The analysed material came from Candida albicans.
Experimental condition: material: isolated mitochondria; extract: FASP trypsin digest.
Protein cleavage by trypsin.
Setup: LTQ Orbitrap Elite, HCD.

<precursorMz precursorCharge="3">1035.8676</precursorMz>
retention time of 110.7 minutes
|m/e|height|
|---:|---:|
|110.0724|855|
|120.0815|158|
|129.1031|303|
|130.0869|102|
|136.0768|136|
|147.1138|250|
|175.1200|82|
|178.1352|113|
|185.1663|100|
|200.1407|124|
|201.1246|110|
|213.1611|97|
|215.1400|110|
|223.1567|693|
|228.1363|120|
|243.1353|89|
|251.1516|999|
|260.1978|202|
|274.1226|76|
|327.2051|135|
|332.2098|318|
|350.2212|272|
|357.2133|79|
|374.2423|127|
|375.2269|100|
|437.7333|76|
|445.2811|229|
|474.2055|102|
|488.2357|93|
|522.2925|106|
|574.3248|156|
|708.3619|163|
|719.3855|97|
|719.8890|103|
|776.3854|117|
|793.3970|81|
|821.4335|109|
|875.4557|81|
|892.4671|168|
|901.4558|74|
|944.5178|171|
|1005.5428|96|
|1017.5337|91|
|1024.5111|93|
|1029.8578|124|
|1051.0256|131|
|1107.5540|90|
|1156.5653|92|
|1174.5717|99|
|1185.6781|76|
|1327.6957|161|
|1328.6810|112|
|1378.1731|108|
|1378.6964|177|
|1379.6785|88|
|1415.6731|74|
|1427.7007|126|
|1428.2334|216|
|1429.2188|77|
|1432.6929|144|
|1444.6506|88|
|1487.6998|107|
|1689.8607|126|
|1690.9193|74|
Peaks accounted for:
- immonium H, 110.0724
- immonium F, 120.0815
- y1-H2O, 129.1031
- y1-NH3, 130.0869
- y1, 147.1138
- internal LV-CO, 185.1663
- internal NL-CO, 200.1407
- internal TV, 201.1246
- internal LV, 213.1611
- internal IE-CO, 215.1400
- a2, 223.1567
- internal NL, 228.1363
- internal IE, 243.1353
- b2, 251.1516
- y2, 260.1978
- internal LVN, 327.2051
- b3-H2O, 332.2098
- b3, 350.2212
- y3-NH3, 357.2133
- y3, 374.2423
- b8-H2O^2+, 437.7333
- y4, 445.2811
- y5, 574.3248
- y13^2+, 719.3855
- y13^2+ isotope, 719.8890
- b7-NH3, 776.3854
- b7, 793.3970
- b8-NH3, 875.4557
- b8, 892.4671
- y9, 944.5178
- b9, 1005.5428
- precursor-H2O^3+, 1029.8578
- y20^2+, 1051.0256
- y21^2+, 1107.5540
- b22^2+, 1174.5717
- y11, 1185.6781
- y26^2+, 1378.6964
- y27^2+, 1428.2334
Top candidate: HLVNNNTVIAASGN[Deamidated]FDHDKLADAIEANLK [0.75]; alternatively HLVNNNTVIAASGNFDHDKLADAIEANLK picked at isotope +1 [0.05]; alternatively something unlisted [0.20]
Precursor neutral mass: 3104.581 Da